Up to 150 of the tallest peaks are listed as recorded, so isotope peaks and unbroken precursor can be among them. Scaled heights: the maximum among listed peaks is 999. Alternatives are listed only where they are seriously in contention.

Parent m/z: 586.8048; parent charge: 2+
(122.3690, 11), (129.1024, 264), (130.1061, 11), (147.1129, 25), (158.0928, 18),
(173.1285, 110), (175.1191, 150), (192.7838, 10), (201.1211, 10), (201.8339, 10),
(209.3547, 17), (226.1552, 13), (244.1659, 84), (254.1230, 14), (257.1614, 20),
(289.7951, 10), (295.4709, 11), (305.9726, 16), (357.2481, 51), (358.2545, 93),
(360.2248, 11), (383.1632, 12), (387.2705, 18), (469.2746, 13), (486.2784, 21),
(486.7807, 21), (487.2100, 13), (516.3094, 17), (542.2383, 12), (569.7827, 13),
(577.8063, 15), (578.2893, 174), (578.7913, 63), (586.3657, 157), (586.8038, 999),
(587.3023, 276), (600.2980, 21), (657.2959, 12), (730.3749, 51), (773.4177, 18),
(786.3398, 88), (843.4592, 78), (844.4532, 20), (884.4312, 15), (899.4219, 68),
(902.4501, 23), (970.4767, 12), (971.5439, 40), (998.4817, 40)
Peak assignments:
- 175.1191: y1 +R
- 387.2705: y3 +IV
- 516.3094: y4 +E
- 773.4177: y6 +QE
- 902.4501: y7 +E
- 657.2959: b5
- 786.3398: b6 +E
- 899.4219: b7 +I
- 998.4817: b8 +V
- 158.0928: y1-17
- 257.1614: y2-17
- 254.1230: b2-17
- 383.1632: b3-17
- 577.8063: precursor-18(2+)
- 578.2893: precursor-17(2+)
- 586.8038: precursor(2+)
- 578.7913: precursor-17(2+) isotope
- 587.3023: precursor(2+) isotope
Best match: NREQEEIVR
Confidence: very high
Competing matches: none found
Monoisotopic mass: 1171.5945 Da; Mass error: +0.4 ppm; Bonds covered: 6 of 8; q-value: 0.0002; Source protein: Intersectin-2 (ITSN2, Q9NZM3)

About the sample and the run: Sample: Homo sapiens. Conditions of this sample: run type: fraction series; material: kidney cortex biopsy, pooled; fraction: gel slice 05. Proteolytic enzyme: trypsin. Spectrometer: Q Exactive HF.